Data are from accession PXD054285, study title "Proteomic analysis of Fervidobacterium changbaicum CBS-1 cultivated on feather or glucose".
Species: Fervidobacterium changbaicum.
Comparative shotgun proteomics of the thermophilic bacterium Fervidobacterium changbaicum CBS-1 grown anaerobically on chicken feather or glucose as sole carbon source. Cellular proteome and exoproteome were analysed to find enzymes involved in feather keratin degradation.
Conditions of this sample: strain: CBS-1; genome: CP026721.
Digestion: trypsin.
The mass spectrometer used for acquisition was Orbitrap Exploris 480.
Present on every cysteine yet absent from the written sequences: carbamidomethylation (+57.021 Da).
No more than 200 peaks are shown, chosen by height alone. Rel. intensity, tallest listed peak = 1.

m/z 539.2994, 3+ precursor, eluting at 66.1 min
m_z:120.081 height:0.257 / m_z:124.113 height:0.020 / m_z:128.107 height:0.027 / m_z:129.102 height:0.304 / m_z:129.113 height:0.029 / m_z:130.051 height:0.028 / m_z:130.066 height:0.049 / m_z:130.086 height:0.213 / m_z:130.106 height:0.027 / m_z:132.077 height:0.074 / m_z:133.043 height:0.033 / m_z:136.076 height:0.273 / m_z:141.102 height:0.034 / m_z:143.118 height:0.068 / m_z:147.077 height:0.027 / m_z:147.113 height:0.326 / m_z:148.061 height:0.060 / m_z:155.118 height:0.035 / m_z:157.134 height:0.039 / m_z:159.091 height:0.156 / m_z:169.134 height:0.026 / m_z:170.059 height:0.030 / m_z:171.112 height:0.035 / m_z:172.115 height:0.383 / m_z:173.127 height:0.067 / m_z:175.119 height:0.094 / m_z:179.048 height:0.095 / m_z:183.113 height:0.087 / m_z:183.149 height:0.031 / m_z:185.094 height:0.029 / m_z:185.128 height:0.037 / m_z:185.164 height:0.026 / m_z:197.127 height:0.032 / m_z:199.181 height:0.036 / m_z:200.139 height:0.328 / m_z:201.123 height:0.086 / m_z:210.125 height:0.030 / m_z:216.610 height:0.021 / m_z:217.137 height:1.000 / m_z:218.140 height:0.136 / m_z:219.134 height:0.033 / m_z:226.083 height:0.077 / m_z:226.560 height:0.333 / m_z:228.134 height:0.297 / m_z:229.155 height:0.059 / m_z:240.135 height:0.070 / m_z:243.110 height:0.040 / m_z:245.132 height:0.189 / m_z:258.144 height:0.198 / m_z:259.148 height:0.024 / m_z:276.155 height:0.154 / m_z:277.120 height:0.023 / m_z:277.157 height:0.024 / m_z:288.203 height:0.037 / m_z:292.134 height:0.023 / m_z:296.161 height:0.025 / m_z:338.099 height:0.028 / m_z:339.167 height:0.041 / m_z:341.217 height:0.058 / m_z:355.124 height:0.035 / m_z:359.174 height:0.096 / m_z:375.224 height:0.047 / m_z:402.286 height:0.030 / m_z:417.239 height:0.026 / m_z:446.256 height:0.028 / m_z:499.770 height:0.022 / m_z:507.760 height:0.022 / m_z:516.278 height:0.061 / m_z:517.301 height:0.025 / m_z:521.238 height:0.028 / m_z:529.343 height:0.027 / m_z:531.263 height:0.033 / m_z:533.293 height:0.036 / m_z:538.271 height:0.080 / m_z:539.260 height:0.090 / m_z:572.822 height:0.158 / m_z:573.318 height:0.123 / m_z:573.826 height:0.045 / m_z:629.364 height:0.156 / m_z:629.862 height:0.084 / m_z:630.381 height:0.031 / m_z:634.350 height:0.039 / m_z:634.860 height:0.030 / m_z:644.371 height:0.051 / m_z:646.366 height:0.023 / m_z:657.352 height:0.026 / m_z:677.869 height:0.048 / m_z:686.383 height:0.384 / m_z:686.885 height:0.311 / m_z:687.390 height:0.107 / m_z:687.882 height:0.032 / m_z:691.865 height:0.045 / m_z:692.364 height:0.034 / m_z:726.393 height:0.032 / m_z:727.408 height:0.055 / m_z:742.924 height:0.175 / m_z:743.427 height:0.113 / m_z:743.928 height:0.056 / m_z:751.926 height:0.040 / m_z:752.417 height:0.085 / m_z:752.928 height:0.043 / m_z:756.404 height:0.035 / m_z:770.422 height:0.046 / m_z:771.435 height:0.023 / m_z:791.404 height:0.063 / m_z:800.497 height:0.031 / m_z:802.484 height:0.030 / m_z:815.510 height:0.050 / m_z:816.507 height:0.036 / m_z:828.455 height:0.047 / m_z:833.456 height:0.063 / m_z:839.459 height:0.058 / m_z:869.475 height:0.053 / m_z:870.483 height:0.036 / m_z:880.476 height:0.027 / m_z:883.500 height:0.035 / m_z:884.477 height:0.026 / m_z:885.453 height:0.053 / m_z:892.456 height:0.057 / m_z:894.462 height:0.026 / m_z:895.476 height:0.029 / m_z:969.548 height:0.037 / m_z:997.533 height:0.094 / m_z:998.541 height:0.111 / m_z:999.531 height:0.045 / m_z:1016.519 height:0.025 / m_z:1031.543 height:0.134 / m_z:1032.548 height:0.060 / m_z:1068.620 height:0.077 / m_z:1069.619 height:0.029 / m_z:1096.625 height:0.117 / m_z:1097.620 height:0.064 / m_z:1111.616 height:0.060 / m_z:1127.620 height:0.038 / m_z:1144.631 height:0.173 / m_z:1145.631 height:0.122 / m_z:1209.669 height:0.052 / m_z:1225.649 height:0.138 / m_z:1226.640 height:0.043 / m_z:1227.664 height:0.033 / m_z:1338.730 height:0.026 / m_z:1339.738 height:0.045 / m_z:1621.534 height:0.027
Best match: MLNILNDRISAVEK
Conf.: almost certain
Modifications: none
Monoisotopic mass: 1614.8763 Da
Matched intensity: 44%
Bonds covered: 11 of 13
Order not fixed by the main ion series: N6-D7, R8-I9
Labelled peaks:
129.102	y1-H2O
129.113	imm R
130.066	y2-NH3 2+
130.086	y1-NH3
147.113	y1
217.137	a2
218.140	a2 13C
245.132	b2
258.144	y2-H2O
259.148	y2-H2O 13C
276.155	y2
277.157	y2 13C
341.217	int. LNI
359.174	b3
375.224	y3
446.256	y4
507.760	y9-NH3 2+
516.278	y9 2+
533.293	y5
572.822	y10 2+
629.364	y11 2+
629.862	y11 2+ 13C
677.869	y12-NH3 2+
686.383	y12 2+
686.885	y12 2+ 13C
687.390	y12 2+ 13C2
726.393	b13-H2O 2+
742.924	y13 2+
743.427	y13 2+ 13C
743.928	y13 2+ 13C2
802.484	y7
1031.543	y9
1032.548	y9 13C
1144.631	y10
1145.631	y10 13C